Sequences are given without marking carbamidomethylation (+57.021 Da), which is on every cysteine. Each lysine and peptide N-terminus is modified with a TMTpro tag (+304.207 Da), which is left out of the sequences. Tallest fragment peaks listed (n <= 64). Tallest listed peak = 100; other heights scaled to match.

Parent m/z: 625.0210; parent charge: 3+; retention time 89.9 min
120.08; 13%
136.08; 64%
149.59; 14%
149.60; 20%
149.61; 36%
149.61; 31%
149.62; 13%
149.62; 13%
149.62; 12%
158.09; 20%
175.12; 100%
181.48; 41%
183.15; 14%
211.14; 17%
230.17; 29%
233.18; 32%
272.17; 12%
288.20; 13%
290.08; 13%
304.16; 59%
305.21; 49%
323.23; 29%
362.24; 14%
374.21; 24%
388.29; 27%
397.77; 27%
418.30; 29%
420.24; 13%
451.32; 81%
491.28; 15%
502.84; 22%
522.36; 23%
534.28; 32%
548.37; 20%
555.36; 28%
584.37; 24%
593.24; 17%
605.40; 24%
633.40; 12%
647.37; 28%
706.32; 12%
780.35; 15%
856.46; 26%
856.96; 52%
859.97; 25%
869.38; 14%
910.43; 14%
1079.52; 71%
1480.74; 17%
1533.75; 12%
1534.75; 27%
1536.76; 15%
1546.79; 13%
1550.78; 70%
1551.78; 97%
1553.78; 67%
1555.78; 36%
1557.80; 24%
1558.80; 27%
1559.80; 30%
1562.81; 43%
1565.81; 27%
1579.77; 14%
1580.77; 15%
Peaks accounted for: 175.12 -> y1 +R, 304.16 -> y2 +E, 593.24 -> y4 +CE, 706.32 -> y5 +I, 869.38 -> y6 +Y, 1079.52 -> y8 +PL, 362.24 -> b1 +G, 397.77 -> b2(2+) +K, 502.84 -> b4(2+) +PL, 584.37 -> b5(2+) +Y, 158.09 -> y1-17, 374.21 -> int PLY, 136.08 -> imm. Y, 305.21 -> tag ion
Likeliest peptide: GKPLYICEER
Match probability: 0.99
Modifications: only the fixed ones; Monoisotopic mass: 1872.0424 Da; Explained intensity: 28%; Bond coverage: 7 of 9; Taxon: Mus musculus; Precursor neutral mass: 1872.041 Da; Order not shown by the fragments: P3-L4, C7-E8

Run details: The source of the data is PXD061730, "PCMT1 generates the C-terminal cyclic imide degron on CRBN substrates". The study's record names Homo sapiens and Mus musculus. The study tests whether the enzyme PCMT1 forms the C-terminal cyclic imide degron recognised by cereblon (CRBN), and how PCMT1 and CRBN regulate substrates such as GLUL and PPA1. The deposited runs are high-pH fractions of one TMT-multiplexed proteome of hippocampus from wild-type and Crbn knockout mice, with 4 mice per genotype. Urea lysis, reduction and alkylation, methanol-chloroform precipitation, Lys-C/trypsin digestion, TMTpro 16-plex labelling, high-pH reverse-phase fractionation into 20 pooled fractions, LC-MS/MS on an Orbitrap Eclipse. Proteins were subjected to digestion with trypsin. Note that the data were acquired on Orbitrap Eclipse with HCD fragmentation.